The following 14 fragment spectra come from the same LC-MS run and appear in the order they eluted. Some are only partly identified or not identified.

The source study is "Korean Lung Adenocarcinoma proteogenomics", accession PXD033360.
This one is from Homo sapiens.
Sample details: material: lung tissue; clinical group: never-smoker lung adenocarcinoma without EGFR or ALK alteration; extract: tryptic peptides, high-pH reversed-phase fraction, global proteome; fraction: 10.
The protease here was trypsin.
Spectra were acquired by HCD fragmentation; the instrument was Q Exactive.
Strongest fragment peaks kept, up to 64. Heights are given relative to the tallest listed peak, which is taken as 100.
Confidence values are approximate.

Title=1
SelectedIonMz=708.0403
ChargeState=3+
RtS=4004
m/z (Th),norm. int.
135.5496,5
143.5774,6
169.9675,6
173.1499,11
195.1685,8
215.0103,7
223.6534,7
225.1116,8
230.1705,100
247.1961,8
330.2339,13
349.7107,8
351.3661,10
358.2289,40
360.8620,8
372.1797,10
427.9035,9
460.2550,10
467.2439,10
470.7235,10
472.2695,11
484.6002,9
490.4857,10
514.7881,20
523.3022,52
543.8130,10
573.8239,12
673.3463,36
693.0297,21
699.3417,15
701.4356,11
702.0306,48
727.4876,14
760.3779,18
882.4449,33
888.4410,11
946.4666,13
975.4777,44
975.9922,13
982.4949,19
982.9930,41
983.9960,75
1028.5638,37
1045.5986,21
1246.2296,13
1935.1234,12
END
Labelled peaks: 230.1705 -> whole tag, 330.2339 -> a1, 358.2289 -> b1, 472.2695 -> b2, 514.7881 -> y8-NH3++, 523.3022 -> y8++, 573.8239 -> y9++, 673.3463 -> b4, 702.0306 -> precursor-NH3+++, 760.3779 -> b5, 882.4449 -> y15++, 888.4410 -> b6, 975.4777 -> b7, 1028.5638 -> y8-NH3, 1045.5986 -> y8
Peptide candidates:
#1 [TMT6plex]-QNSNSQSTPGSSGQRK[TMT6plex] as its M+1 isotope	90%
Chemical formula: C79[13C]8H147N27[15N]2O32; Backbone bonds with an ion: 7 of 15; Order not fixed by the main ion series: S3-N4, P9-K16

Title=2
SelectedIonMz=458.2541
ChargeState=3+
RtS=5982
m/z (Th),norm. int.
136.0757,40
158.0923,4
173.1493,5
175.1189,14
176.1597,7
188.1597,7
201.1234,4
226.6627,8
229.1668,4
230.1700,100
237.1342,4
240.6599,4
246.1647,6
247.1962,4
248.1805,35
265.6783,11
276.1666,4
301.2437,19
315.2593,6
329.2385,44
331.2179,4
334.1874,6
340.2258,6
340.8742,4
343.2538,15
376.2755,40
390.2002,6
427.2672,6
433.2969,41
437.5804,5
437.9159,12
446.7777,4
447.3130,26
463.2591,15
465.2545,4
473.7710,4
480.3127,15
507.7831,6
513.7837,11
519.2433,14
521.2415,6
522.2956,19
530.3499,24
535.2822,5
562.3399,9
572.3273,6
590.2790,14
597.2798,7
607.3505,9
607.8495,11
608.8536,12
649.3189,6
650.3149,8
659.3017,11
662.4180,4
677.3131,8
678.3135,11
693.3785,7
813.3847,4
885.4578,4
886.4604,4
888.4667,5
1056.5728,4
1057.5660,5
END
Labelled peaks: 158.0923 -> y1-NH3, 175.1189 -> y1, 230.1700 -> whole tag, 240.6599 -> b2++, 276.1666 -> y2, 315.2593 -> a1, 343.2538 -> b1, 480.3127 -> b2, 535.2822 -> y5, 650.3149 -> y6
Peptide candidates:
#1 [TMT6plex]-LHLEDSATTR as its M+1 isotope	65%
#2 [TMT6plex]-LHC[Carbamidomethyl]NGEGK[TMT6plex]	5%
#3 none of these	30%
Different peptides fit this precursor.

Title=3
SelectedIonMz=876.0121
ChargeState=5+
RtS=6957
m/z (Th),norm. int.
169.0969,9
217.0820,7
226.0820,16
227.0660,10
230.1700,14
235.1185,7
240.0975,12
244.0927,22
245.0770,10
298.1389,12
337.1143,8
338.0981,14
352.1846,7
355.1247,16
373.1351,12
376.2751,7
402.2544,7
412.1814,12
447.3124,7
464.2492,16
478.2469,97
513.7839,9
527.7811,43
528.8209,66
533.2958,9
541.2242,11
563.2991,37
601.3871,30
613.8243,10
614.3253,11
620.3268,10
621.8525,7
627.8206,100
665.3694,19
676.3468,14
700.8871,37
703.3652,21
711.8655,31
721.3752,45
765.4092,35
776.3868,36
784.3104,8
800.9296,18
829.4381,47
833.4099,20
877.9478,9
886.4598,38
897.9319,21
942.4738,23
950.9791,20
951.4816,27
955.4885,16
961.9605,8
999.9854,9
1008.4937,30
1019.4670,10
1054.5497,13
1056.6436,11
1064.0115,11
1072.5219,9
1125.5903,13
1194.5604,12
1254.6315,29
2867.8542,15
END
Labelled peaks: 169.0969 -> internal PA, 217.0820 -> internal DE-CO, 226.0820 -> internal EN-H2O, 227.0660 -> internal DE-H2O, 230.1700 -> whole tag, 235.1185 -> internal PH, 244.0927 -> internal EN, 245.0770 -> internal DE, 298.1389 -> internal AEP, 355.1247 -> internal ENE-H2O, 373.1351 -> internal ENE, 376.2751 -> y1, 402.2544 -> b2, 412.1814 -> internal PAEN, 447.3124 -> y2, 478.2469 -> b7++, 527.7811 -> b8++, 533.2958 -> b3, 541.2242 -> internal PAENE, 563.2991 -> b9++, 601.3871 -> y4-CH4SO, 620.3268 -> b4, 627.8206 -> b10++, 676.3468 -> b11++, 703.3652 -> b5-H2O, 711.8655 -> b12++, 721.3752 -> b5, 776.3868 -> b13++, 833.4099 -> b14++, 897.9319 -> b15++, 955.4885 -> b7, 961.9605 -> b16++, 1019.4670 -> b17++, 1054.5497 -> b8, 1125.5903 -> b9, 1254.6315 -> b10
Peptide candidates:
#1 [TMT6plex]-TAMSTPHVAEPAENEQDEQDENGAEASADLRADAM[Oxidation]AK[TMT6plex] as its M+2 isotope	80%
#2 [TMT6plex]-TAMSTPHVAEPAENEQDEQDEN[Deamidated]GAEASADLRADAM[Oxidation]AK[TMT6plex] as its M+1 isotope	10%
Deamidation and a 13C precursor both add about 1 Da.
From protein: Moesin (MSN, P26038); Organism: Homo sapiens

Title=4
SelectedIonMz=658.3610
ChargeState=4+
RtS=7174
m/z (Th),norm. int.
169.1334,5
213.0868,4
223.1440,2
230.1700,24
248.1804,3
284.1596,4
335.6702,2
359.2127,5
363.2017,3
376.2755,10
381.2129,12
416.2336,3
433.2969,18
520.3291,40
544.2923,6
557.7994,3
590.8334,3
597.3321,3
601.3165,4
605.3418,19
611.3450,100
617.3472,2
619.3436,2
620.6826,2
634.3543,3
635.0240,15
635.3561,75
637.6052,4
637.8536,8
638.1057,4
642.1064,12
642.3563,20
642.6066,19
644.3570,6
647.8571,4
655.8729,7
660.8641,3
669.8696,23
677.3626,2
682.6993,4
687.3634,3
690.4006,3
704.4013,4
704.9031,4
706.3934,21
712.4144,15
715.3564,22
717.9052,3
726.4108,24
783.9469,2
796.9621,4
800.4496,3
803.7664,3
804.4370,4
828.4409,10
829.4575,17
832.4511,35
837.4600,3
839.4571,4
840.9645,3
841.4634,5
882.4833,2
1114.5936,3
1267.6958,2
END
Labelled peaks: 213.0868 -> internal PD, 230.1700 -> whole tag, 359.2127 -> b1, 376.2755 -> y1, 416.2336 -> b2, 433.2969 -> y2, 520.3291 -> y3, 544.2923 -> b3, 590.8334 -> b9++, 601.3165 -> b4, 617.3472 -> y4-H2O, 619.3436 -> b10++, 635.3561 -> y4, 642.1064 -> precursor-CH4SO++++, 642.3563 -> precursor-CH4SO++++ 13C, 642.6066 -> precursor-CH4SO++++ 13C2, 660.8641 -> b11-H2O++, 669.8696 -> b11++, 687.3634 -> a5, 706.3934 -> y5, 715.3564 -> b5, 717.9052 -> b12-NH3++, 726.4108 -> b12++, 800.4496 -> a6, 828.4409 -> b6, 832.4511 -> b14++, 1114.5936 -> y9-CH4SO
Peptide candidates:
#1 [TMT6plex]-EGQGNLPVRGTIPDM[Oxidation]IADSGK[TMT6plex] as its M+1 isotope	90%
Chemical formula: C106[13C]8H191N29[15N]2O37S; Backbone bonds with an ion: 16 of 20; From protein: NEDD8-activating enzyme E1 regulatory subunit (NAE1, Q13564); Organism: Homo sapiens; Order not fixed by the main ion series: P7-R9, P13-D14, M15-I16

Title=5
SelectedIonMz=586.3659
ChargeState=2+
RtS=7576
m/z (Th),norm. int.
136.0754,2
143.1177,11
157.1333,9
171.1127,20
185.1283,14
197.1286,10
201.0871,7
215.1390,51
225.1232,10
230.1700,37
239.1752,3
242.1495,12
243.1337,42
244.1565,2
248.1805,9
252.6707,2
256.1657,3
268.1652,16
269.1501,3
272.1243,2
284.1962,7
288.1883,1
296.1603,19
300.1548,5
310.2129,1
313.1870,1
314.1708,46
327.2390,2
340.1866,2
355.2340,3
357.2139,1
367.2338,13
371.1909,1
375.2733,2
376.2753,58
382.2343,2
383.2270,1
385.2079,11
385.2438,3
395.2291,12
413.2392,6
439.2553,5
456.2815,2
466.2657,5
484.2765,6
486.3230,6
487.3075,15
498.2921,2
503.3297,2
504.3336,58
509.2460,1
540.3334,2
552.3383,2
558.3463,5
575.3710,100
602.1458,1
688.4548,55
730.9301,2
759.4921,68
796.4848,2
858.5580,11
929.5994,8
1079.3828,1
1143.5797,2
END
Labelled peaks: 143.1177 -> internal AV-CO, 157.1333 -> internal LA-CO, 171.1127 -> internal AV, 185.1283 -> internal LA, 215.1390 -> a2, 225.1232 -> b2-H2O, 230.1700 -> whole tag, 242.1495 -> internal AVA, 243.1337 -> b2, 256.1657 -> internal ALA, 284.1962 -> internal LAV, 296.1603 -> b3-H2O, 313.1870 -> internal LAQ, 314.1708 -> b3, 355.2340 -> internal LAVA, 376.2753 -> y1, 385.2438 -> a4, 395.2291 -> b4-H2O, 413.2392 -> b4, 456.2815 -> a5, 466.2657 -> b5-H2O, 484.2765 -> b5, 486.3230 -> y2-H2O, 487.3075 -> y2-NH3, 504.3336 -> y2, 558.3463 -> y3-NH3, 575.3710 -> y3, 688.4548 -> y4, 759.4921 -> y5, 858.5580 -> y6, 929.5994 -> y7
Peptide candidates:
#1 ELAVALAQK[TMT6plex]	99%
Chemical formula: C50[13C]4H95N12[15N]O15; Backbone bonds with an ion: 7 of 8; From protein: Mesothelin (MSLN, Q13421); Organism: Homo sapiens; Order not fixed by the main ion series: E1-L2

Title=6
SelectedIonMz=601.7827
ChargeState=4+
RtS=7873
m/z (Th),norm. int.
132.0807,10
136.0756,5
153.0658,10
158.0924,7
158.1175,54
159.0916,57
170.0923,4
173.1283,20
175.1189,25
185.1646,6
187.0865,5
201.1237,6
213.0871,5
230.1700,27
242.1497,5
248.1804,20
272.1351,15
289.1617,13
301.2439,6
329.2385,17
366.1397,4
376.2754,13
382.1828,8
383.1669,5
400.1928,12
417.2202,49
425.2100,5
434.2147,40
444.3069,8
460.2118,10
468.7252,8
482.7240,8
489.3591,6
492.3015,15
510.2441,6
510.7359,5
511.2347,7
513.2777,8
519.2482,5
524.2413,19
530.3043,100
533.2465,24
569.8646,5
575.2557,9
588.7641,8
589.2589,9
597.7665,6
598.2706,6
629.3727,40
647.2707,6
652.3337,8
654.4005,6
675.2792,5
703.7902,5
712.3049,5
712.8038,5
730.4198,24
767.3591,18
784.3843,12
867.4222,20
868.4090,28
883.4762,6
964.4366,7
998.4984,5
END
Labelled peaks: 136.0756 -> Y immonium, 158.0924 -> y1-NH3, 159.0916 -> W immonium, 173.1283 -> internal TV-CO, 175.1189 -> y1, 201.1237 -> internal TV, 230.1700 -> whole tag, 242.1497 -> internal IQ, 272.1351 -> y2-NH3, 289.1617 -> y2, 301.2439 -> a1, 329.2385 -> b1, 400.1928 -> y3-NH3, 417.2202 -> y3, 492.3015 -> b2, 513.2777 -> y4-NH3, 530.3043 -> y4, 629.3727 -> y5, 652.3337 -> b3, 730.4198 -> y6, 767.3591 -> b4, 964.4366 -> b6-CH4SO
Peptide candidates:
#1 [TMT6plex]-VYC[Carbamidomethyl]DM[Oxidation]NTENGGWTVIQNR as its M+2 isotope	80%
#2 [TMT6plex]-VYC[Carbamidomethyl]DMNTENGGW[Oxidation]TVIQNR as its M+2 isotope	10%
#3 [TMT6plex]-VYC[Carbamidomethyl]DM[Oxidation]NTEN[Deamidated]GGWTVIQNR as its M+1 isotope	10%
From protein: Fibrinogen beta chain (FGB, P02675); Organism: Homo sapiens

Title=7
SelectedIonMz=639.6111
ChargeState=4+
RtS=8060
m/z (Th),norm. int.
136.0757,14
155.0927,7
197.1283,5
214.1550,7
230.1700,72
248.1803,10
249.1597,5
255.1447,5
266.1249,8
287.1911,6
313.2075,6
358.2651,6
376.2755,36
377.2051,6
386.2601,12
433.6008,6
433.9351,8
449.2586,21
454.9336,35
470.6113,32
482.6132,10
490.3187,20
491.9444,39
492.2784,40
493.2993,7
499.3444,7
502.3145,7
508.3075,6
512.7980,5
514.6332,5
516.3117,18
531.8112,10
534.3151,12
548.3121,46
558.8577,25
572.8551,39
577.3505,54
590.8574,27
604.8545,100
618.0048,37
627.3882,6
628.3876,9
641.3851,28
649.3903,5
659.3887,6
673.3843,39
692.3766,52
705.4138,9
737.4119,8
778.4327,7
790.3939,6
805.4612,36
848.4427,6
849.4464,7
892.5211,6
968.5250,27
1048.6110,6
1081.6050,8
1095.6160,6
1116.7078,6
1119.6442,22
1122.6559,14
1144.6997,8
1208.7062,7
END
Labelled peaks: 136.0757 -> Y immonium, 197.1283 -> internal VP, 230.1700 -> whole tag, 266.1249 -> internal HQ, 358.2651 -> y1-H2O, 376.2755 -> y1, 377.2051 -> b1, 449.2586 -> b10+++, 490.3187 -> y2, 491.9444 -> b11+++, 492.2784 -> b11+++ 13C, 512.7980 -> b7++, 548.3121 -> b8++, 577.3505 -> y3, 604.8545 -> b9++, 673.3843 -> b10++, 692.3766 -> y4, 737.4119 -> b11++, 805.4612 -> y5, 968.5250 -> y6, 1081.6050 -> y7, 1095.6160 -> b8, 1144.6997 -> b9-CH4SO, 1208.7062 -> b9
Peptide candidates:
#1 [TMT6plex]-M[Oxidation]PPRVPTAIHQLYLDSNK[TMT6plex] as its M+1 isotope	98%
Chemical formula: C109[13C]8H190N28[15N]2O31S; Backbone bonds with an ion: 12 of 17; From protein: Prolargin (PRELP, P51888); Organism: Homo sapiens; Order not fixed by the main ion series: P2-T7

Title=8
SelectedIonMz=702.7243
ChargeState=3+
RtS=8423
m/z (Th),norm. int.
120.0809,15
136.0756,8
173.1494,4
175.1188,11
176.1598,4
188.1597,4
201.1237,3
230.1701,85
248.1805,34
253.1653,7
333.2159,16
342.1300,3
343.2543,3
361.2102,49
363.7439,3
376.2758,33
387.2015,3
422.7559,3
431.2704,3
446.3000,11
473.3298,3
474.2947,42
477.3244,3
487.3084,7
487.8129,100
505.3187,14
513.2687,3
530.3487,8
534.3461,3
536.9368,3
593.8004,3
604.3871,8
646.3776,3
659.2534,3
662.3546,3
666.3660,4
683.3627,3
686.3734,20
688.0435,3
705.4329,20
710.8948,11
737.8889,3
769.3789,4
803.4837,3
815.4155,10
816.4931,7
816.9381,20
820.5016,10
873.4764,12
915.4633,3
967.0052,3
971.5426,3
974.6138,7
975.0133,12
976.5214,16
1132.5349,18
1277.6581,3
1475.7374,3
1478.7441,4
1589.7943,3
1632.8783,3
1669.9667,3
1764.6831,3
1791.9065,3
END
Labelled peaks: 201.1237 -> internal TV, 230.1701 -> whole tag, 253.1653 -> y2++, 333.2159 -> a1, 342.1300 -> internal PDE, 361.2102 -> b1, 376.2758 -> y1, 422.7559 -> y5-NH3++, 431.2704 -> y5++, 446.3000 -> a2, 474.2947 -> b2, 487.3084 -> y2-H2O, 487.8129 -> y6++, 505.3187 -> y2, 604.3871 -> y3, 646.3776 -> y9++, 659.2534 -> internal PDETTD, 686.3734 -> b4, 705.4329 -> y4, 710.8948 -> y10++, 815.4155 -> b5, 816.9381 -> y12++, 873.4764 -> y13++, 974.6138 -> y6, 1132.5349 -> b8
Peptide candidates:
#1 [TMT6plex]-MLPDETTDLRTVEK[TMT6plex]	99%
Chemical formula: C85[13C]8H158N20[15N]2O30S; Backbone bonds with an ion: 10 of 13; From protein: Serpin B6 (SERPINB6, P35237); Organism: Homo sapiens; Termini: one end was not made by the enzyme; Order not fixed by the main ion series: P3-D4, T6-D8

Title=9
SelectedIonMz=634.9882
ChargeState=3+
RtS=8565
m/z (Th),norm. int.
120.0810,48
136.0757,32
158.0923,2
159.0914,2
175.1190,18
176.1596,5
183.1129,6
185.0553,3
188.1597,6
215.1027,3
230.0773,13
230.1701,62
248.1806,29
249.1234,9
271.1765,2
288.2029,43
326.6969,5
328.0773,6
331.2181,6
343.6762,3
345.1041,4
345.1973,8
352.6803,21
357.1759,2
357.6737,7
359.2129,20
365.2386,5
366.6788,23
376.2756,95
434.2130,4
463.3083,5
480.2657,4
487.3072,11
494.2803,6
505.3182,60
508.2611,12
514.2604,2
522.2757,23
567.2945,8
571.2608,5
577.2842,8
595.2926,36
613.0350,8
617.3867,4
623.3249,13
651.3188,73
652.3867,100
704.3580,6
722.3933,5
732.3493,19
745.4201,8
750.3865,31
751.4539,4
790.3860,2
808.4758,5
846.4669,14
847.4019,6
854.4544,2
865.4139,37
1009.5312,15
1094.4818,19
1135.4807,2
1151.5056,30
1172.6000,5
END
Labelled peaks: 120.0810 -> F immonium, 136.0757 -> Y immonium, 215.1027 -> internal VD, 230.0773 -> internal DN, 230.1701 -> whole tag, 326.6969 -> y3++, 331.2181 -> a1, 345.1041 -> internal DND, 359.2129 -> b1, 376.2756 -> y1, 487.3072 -> y2-H2O, 494.2803 -> a2, 505.3182 -> y2, 522.2757 -> b2, 623.3249 -> a3, 651.3188 -> b3, 652.3867 -> y3, 722.3933 -> a4, 750.3865 -> b4, 751.4539 -> y4, 808.4758 -> y5, 847.4019 -> b5-H2O, 865.4139 -> b5, 1094.4818 -> b7, 1151.5056 -> b8
Peptide candidates:
#1 [TMT6plex]-EYEVDNDGVFEK[TMT6plex] as its M+1 isotope	99%
Chemical formula: C79[13C]8H130N16[15N]2O29; Backbone bonds with an ion: 10 of 11; From protein: Cell cycle progression protein 1 (CCPG1, Q9ULG6); Organism: Homo sapiens; Order not fixed by the main ion series: N6-D7

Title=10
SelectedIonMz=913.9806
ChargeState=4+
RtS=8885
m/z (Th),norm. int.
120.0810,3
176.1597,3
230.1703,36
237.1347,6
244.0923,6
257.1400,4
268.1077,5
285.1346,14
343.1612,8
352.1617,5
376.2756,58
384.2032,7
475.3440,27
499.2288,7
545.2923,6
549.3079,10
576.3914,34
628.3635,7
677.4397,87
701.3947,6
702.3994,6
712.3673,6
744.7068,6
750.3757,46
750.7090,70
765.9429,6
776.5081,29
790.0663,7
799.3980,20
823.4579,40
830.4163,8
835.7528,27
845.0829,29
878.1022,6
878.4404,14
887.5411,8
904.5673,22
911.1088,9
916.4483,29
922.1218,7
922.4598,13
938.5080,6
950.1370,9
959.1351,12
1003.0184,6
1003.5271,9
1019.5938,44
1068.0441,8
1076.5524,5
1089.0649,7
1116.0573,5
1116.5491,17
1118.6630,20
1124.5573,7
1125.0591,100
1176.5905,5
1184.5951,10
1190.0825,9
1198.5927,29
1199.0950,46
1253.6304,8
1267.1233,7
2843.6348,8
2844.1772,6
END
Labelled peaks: 120.0810 -> F immonium, 230.1703 -> whole tag, 237.1347 -> internal HV, 244.0923 -> internal DQ, 257.1400 -> internal FH-CO, 285.1346 -> internal FH, 343.1612 -> internal VDQ, 352.1617 -> internal HVD, 376.2756 -> y1, 384.2032 -> internal FHV, 475.3440 -> y2, 499.2288 -> internal DFHV, 545.2923 -> b2, 549.3079 -> b9+++, 576.3914 -> y3, 628.3635 -> y9++, 677.4397 -> y4, 701.3947 -> b3, 702.3994 -> b3 13C, 750.3757 -> b14+++, 750.7090 -> b14+++ 13C, 765.9429 -> b8++, 776.5081 -> y5, 799.3980 -> b15+++, 823.4579 -> b9++, 845.0829 -> b16+++, 878.1022 -> b17+++, 878.4404 -> b17+++ 13C, 887.5411 -> y6-NH3, 904.5673 -> y6, 916.4483 -> b18+++, 938.5080 -> b11++, 959.1351 -> b19+++, 1003.0184 -> b12++, 1003.5271 -> b12++ 13C, 1019.5938 -> y7, 1116.0573 -> b14-H2O++, 1116.5491 -> b14-NH3++, 1118.6630 -> y8, 1125.0591 -> b14++, 1190.0825 -> b15-NH3++, 1198.5927 -> b15++, 1199.0950 -> b15++ 13C, 1267.1233 -> b16++
Peptide candidates:
#1 [TMT6plex]-WERPFEVK[TMT6plex]DTEEEDFHVDQVTTVK[TMT6plex] as its M+2 isotope	99%
Chemical formula: C156[13C]12H255N36[15N]3O51; Backbone bonds with an ion: 16 of 23; From protein: Alpha-1-antitrypsin (SERPINA1, P01009); Organism: Homo sapiens; Order not fixed by the main ion series: W1-E2, P4-K8, T10-E11, E13-D14

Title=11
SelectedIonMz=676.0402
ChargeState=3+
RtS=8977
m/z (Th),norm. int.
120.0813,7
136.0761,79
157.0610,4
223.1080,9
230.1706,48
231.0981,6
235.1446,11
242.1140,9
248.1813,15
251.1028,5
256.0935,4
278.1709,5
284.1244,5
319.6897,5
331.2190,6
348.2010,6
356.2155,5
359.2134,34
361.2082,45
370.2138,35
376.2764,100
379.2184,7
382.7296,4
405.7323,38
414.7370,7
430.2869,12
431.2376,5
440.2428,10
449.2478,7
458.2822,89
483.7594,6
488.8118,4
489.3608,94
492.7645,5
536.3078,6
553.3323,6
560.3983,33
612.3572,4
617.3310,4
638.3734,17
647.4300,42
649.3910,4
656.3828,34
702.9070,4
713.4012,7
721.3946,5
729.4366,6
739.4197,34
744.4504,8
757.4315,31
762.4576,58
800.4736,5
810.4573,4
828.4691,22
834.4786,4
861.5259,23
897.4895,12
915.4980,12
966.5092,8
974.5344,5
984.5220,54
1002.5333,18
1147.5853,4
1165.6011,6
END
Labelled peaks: 136.0761 -> Y immonium, 223.1080 -> internal SY-CO, 230.1706 -> whole tag, 251.1028 -> internal SY, 331.2190 -> a1, 359.2134 -> b1, 376.2764 -> y1, 430.2869 -> a2, 458.2822 -> b2, 489.3608 -> y2, 560.3983 -> y3, 638.3734 -> b4-H2O, 647.4300 -> y4, 656.3828 -> b4, 729.4366 -> a5, 739.4197 -> b5-H2O, 744.4504 -> y5-H2O, 757.4315 -> b5, 762.4576 -> y5, 800.4736 -> a6, 810.4573 -> b6-H2O, 828.4691 -> b6, 861.5259 -> y6, 897.4895 -> b7-H2O, 915.4980 -> b7, 974.5344 -> a8, 984.5220 -> b8-H2O, 1002.5333 -> b8, 1147.5853 -> b9-H2O, 1165.6011 -> b9
Peptide candidates:
#1 [TMT6plex]-EVPTTASSYVDSALK[TMT6plex]	99%
Chemical formula: C84[13C]8H150N18[15N]2O30; Backbone bonds with an ion: 13 of 14; From protein: Conserved oligomeric Golgi complex subunit 2 (COG2, Q14746); Organism: Homo sapiens; Order not fixed by the main ion series: P3-T4

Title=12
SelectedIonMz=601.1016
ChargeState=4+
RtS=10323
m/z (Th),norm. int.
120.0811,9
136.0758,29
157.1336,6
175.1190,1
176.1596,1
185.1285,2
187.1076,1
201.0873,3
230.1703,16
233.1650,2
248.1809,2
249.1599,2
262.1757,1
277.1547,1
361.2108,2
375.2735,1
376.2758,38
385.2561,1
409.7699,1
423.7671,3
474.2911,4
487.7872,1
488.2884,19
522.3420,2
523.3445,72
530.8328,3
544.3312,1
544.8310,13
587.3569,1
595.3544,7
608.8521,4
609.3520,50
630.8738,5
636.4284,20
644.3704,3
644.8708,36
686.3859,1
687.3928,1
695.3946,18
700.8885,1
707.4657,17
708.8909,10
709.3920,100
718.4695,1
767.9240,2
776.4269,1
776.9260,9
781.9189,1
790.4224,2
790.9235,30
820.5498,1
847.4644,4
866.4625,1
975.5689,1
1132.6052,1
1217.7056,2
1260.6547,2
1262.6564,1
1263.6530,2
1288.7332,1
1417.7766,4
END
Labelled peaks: 120.0811 -> F immonium, 136.0758 -> Y immonium, 157.1336 -> internal LA-CO, 185.1285 -> internal LA, 201.0873 -> internal EA, 230.1703 -> whole tag, 249.1599 -> internal YL-CO, 262.1757 -> y2++, 277.1547 -> internal YL, 361.2108 -> b1, 376.2758 -> y1, 423.7671 -> b3++, 488.2884 -> b4++, 523.3445 -> y2, 544.8310 -> b5++, 609.3520 -> b6++, 636.4284 -> y3, 644.8708 -> b7++, 707.4657 -> y4, 709.3920 -> b8++, 718.4695 -> b2, 781.9189 -> b9-H2O++, 790.9235 -> b9++, 820.5498 -> y5, 847.4644 -> b10++, 975.5689 -> b4, 1217.7056 -> b6, 1288.7332 -> b7, 1417.7766 -> b8
Peptide candidates:
#1 [TMT6plex]-MK[TMT6plex]QELEAEYLAIFK[TMT6plex] as its M+1 isotope	99%
Chemical formula: C103[13C]12H185N20[15N]3O29S; Backbone bonds with an ion: 13 of 13; Order not fixed by the main ion series: none

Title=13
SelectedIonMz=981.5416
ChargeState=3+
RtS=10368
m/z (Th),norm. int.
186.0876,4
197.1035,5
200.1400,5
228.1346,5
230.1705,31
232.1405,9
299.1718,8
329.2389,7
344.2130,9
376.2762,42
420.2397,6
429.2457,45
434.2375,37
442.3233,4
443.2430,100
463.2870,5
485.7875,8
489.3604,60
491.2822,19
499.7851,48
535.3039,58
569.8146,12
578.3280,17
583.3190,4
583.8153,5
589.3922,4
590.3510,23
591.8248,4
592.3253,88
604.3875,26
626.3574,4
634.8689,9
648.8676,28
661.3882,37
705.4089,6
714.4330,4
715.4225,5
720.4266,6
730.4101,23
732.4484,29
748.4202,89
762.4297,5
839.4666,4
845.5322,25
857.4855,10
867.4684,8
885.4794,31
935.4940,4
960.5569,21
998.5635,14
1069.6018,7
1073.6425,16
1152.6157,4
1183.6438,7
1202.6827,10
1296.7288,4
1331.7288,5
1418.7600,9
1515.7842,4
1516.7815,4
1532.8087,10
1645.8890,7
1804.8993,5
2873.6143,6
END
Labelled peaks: 186.0876 -> internal AN, 200.1400 -> internal NI-CO, 228.1346 -> internal NI, 230.1705 -> whole tag, 299.1718 -> internal IAN, 344.2130 -> b1, 376.2762 -> y1, 434.2375 -> b6-H2O++, 443.2430 -> b6++, 463.2870 -> a2, 489.3604 -> y2, 491.2822 -> b2, 499.7851 -> b7++, 535.3039 -> b8++, 583.3190 -> b9-H2O++, 583.8153 -> b9-NH3++, 590.3510 -> b3, 592.3253 -> b9++, 604.3875 -> y3, 648.8676 -> b10++, 661.3882 -> b4, 705.4089 -> b11++, 714.4330 -> y4-H2O, 715.4225 -> y4-NH3, 720.4266 -> a5, 730.4101 -> b5-H2O, 732.4484 -> y4, 748.4202 -> b5, 762.4297 -> b12++, 845.5322 -> y5, 857.4855 -> a6, 867.4684 -> b6-H2O, 885.4794 -> b6, 960.5569 -> y6, 998.5635 -> b7, 1069.6018 -> b8, 1073.6425 -> y7, 1183.6438 -> b9, 1202.6827 -> y8, 1296.7288 -> b10, 1331.7288 -> y9, 1418.7600 -> y10, 1515.7842 -> y11-NH3, 1516.7815 -> y11-NH3 13C, 1532.8087 -> y11, 1645.8890 -> y12
Peptide candidates:
#1 [TMT6plex]-NFVASHIANILNSEELDIQDLK[TMT6plex] as its M+1 isotope	99%
Chemical formula: C125[13C]8H215N31[15N]2O41; Backbone bonds with an ion: 21 of 21; From protein: Apolipoprotein B-100 (APOB, P04114); Organism: Homo sapiens; Order not fixed by the main ion series: none

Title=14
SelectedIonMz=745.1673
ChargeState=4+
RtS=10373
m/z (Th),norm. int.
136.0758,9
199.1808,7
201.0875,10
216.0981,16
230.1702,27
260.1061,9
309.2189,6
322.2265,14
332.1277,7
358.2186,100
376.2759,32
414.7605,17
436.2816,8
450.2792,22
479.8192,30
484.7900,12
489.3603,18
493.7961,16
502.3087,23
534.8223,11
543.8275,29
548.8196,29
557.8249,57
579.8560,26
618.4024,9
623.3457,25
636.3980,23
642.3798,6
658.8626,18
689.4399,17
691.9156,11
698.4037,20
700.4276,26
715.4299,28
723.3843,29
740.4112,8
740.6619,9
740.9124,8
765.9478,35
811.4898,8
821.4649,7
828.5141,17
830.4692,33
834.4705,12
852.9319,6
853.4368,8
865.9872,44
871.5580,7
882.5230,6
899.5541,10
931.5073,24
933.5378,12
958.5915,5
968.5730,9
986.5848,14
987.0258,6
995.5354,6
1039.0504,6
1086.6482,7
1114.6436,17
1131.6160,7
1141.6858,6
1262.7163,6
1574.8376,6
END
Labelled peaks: 201.0875 -> internal AE, 216.0981 -> internal SQ, 230.1702 -> whole tag, 260.1061 -> internal QM, 332.1277 -> internal MAE, 358.2186 -> b4++, 376.2759 -> y1, 414.7605 -> b5++, 450.2792 -> b6++, 479.8192 -> y6++, 484.7900 -> b7-H2O++, 489.3603 -> y2, 493.7961 -> b7++, 548.8196 -> b8-H2O++, 557.8249 -> b8++, 579.8560 -> y8++, 618.4024 -> y3, 623.3457 -> b9++, 636.3980 -> y9++, 658.8626 -> b10++, 689.4399 -> y4, 691.9156 -> y10-NH3++, 698.4037 -> b4-NH3, 700.4276 -> y10++, 715.4299 -> b4, 723.3843 -> b11++, 740.4112 -> precursor-NH3++++, 740.6619 -> precursor-NH3++++ 13C, 740.9124 -> precursor-NH3++++ 13C2, 765.9478 -> y11++, 811.4898 -> b5-NH3, 821.4649 -> y12-H2O++, 828.5141 -> b5, 830.4692 -> y12++, 852.9319 -> b13++, 853.4368 -> b13++ 13C, 865.9872 -> y13++, 871.5580 -> a6, 882.5230 -> b6-NH3, 899.5541 -> b6, 931.5073 -> y14++, 958.5915 -> a7, 968.5730 -> b7-H2O, 986.5848 -> b7, 987.0258 -> y15-NH3++, 995.5354 -> y15++, 1039.0504 -> y16++, 1086.6482 -> a8, 1114.6436 -> b8, 1141.6858 -> y8-NH3
Peptide candidates:
#1 [TMT6plex]-RLTDLASQMAEMQLAELRAEIK[TMT6plex] as its M+2 isotope	99%
Chemical formula: C122[13C]8H225N33[15N]2O39S2; Backbone bonds with an ion: 16 of 21; From protein: SPATS2-like protein (SPATS2L, Q9NUQ6); Organism: Homo sapiens; Order not fixed by the main ion series: R1-D4, A15-E16, L17-R18